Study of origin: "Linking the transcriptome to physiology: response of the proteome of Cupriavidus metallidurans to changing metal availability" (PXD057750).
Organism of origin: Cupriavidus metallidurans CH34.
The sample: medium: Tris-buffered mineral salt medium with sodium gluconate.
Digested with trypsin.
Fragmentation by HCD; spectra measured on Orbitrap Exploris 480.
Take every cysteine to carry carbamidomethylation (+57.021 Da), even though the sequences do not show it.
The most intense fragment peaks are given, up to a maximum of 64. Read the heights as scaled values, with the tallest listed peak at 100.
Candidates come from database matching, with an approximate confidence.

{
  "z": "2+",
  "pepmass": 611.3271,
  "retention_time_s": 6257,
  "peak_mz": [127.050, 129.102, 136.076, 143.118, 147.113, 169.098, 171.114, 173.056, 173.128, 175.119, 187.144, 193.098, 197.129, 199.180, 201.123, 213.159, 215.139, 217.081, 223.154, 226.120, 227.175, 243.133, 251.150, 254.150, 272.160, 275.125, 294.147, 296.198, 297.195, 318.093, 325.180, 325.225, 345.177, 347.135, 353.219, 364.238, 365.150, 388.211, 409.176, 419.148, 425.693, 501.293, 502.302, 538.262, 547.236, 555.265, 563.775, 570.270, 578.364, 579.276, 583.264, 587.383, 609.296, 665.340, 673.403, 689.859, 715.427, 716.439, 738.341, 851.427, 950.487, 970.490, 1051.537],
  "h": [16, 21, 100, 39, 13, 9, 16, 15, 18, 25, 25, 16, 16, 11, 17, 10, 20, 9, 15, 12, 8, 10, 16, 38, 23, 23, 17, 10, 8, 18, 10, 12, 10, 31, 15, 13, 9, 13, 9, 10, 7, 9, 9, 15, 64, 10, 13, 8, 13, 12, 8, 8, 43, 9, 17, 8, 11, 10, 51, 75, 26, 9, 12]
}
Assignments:
- y1, 175.12
- y4, 538.26
- y5, 609.30
- y6, 738.34
- y7, 851.43
- y8, 950.49
- y9, 1051.54
- b2, 171.11
- b3, 272.16
- b3-H2O, 254.15
- b4-H2O, 353.22
- a2, 143.12
Leading candidate: GLTVLEAFSER, 0.99
Molecular formula: C54H88N14O18 | Theoretical neutral mass: 1220.6401 Da | Error: -0.4 ppm | Explained intensity: 32% | Backbone bonds with an ion: 7 of 10 | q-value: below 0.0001 | Protein's organism: Cupriavidus metallidurans | Precursor neutral mass: 1220.640 Da | Order taken from the database: G1-L2, F8-E10